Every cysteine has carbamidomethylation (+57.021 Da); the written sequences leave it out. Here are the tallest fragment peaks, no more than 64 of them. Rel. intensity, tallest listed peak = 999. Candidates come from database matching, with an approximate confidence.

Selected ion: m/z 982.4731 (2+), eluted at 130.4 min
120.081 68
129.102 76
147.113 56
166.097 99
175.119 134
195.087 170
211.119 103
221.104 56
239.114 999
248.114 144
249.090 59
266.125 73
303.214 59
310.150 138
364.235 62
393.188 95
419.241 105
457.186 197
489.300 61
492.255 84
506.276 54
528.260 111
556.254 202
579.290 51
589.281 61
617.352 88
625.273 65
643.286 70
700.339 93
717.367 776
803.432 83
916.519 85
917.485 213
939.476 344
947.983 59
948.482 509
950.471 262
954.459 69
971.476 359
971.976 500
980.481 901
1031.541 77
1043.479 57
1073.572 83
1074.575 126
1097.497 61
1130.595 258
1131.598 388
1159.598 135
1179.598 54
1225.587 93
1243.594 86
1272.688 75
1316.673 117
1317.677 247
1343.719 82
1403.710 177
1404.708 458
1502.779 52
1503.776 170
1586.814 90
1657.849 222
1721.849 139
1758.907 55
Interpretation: M[Oxidation]TDQEAIQDLWQWRK [0.90]
Mods: oxidation on M1
Bond coverage: 10 of 14
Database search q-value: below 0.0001
Protein match: Nucleophosmin (NPM1, P06748)
Taxon: Homo sapiens
Observed mass: 1962.932 Da
Peaks accounted for: 147.113 [y1+ +K], 303.214 [y2+ +R], 617.352 [y4+ +QW], 803.432 [y5+ +W], 916.519 [y6+ +L], 1031.541 [y7+ +D], 1159.598 [y8+ +Q], 1272.688 [y9+ +I], 1343.719 [y10+ +A], 249.090 [b2+ +M[Oxidation]T], 129.102 [y1-H2O+], 950.471 [precursor-CH4SO++]

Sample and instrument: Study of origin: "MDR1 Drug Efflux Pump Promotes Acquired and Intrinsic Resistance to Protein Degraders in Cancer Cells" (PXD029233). The sample was taken from Homo sapiens. The sample: strain: SUM159; material: cancer cells; resistance: MZ1-resistant; extract: total proteome. Protein cleavage by trypsin. Fragmentation: HCD.